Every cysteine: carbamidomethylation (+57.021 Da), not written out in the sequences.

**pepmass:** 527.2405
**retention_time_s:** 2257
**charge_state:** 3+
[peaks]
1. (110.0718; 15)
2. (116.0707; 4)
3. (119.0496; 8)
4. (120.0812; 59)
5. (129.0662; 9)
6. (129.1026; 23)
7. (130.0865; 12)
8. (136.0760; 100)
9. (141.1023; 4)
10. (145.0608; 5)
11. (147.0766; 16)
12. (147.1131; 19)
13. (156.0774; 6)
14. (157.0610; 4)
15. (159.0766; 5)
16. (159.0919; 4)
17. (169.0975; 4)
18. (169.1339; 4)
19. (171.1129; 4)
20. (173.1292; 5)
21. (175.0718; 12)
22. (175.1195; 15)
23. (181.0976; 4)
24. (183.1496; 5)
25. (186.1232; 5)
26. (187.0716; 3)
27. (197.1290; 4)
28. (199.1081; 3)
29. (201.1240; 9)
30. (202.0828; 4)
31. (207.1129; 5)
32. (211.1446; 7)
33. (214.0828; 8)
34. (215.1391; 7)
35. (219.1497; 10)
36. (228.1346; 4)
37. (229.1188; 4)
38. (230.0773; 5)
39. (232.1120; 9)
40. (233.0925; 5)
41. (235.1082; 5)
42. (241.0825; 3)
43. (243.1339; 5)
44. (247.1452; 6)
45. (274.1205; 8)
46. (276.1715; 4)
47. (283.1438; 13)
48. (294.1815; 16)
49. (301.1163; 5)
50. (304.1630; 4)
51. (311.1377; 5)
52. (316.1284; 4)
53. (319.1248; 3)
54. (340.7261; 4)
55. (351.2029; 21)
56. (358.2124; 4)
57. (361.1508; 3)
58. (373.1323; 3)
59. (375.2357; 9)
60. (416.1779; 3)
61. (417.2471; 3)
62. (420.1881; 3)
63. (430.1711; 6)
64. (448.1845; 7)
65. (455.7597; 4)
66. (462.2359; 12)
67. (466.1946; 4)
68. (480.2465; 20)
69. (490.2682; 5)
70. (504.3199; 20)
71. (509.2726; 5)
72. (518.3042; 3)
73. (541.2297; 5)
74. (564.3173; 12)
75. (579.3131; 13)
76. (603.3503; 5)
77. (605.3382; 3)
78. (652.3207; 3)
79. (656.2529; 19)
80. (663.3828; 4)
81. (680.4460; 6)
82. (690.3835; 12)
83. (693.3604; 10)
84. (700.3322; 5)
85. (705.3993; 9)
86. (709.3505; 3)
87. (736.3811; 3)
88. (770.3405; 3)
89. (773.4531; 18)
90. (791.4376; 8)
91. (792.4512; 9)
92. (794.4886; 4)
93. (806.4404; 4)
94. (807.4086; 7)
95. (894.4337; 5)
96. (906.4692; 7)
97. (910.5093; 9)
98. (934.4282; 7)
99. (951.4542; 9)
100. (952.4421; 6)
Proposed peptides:
1. SSGSFYGSNNVEGFK (confidence 0.99)
Chemical formula: C69H98N18O25
Mass error: +2.9 ppm
Backbone bonds with an ion: 12 of 14
Measured neutral mass: 1578.700 Da
What each peak is: 120.0812 F immonium | 129.1026 y_1-H2O | 130.0865 y_1-NH3 | 136.0760 Y immonium | 145.0608 SG internal | 147.0766 a_2 | 147.1131 y_1 | 157.0610 b_2-H2O | 159.0766 EG-CO internal | 175.0718 b_2 | 187.0716 EG internal | 201.1240 VE-CO internal | 202.0828 SN internal | 207.1129 SF-CO internal | 214.0828 b_3-H2O | 229.1188 VE internal | 232.1120 y_4-NH3++ | 235.1082 SF internal | 276.1715 y_2-H2O | 283.1438 FY-CO internal | 294.1815 y_2 | 301.1163 b_4-H2O | 311.1377 FY internal | 316.1284 SNN internal | 319.1248 b_4 | 351.2029 y_3 | 448.1845 b_5-H2O | 462.2359 y_4-H2O | 466.1946 b_5 | 480.2465 y_4 | 579.3131 y_5 | 693.3604 y_6 | 807.4086 y_7 | 894.4337 y_8 | 934.4282 y_9-NH3 | 951.4542 y_9
Probable second peptide in the scan: YNDNYHGLIDTVR (3+, m/z 527.26): 175.1195 y_1 | 375.2357 y_3 | 603.3503 y_5 | 773.4531 y_7 | 910.5093 y_8

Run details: Digestion of the proteins employed trypsin. Fragmentation was done with HCD.